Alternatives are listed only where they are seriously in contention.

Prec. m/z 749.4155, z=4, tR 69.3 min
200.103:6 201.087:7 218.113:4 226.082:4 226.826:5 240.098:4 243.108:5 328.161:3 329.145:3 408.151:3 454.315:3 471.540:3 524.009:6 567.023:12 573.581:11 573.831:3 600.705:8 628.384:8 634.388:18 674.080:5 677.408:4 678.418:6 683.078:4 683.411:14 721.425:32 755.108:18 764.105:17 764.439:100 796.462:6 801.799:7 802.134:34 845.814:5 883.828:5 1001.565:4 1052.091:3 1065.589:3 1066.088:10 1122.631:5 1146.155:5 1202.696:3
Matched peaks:
218.113 → y2
454.315 → b3^2+
524.009 → b6^3+
567.023 → b7^3+
600.705 → b8^3+
634.388 → b9^3+
683.411 → b10^3+
721.425 → b11^3+
1146.155 → b12^2+
764.439 → b12^3+
1202.696 → b13^2+
802.134 → b13^3+
845.814 → b14^3+
883.828 → b15^3+
200.103 → y2-H2O
201.087 → y2-NH3
328.161 → y3-H2O
329.145 → y3-NH3
243.108 → int. NQ
Candidate sequences:
* (tmtpro)-AK(tmtpro)VTEK(tmtpro)ETTFNELMNQQA, probability 99%
Modifications: a TMTpro tag on the N-terminus, a TMTpro tag on K2 and a TMTpro tag on K6
Formula: C112[13C]21H219N27[15N]6O41S
Mass error: +0.5 ppm
Explained intensity: 67%
Bond coverage: 12 of 17
Residues whose order the peaks leave open: A1-V3, T4-K6, Q17-A18

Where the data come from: Protease used: trypsin. Mass spectrometer used: Orbitrap Fusion Lumos.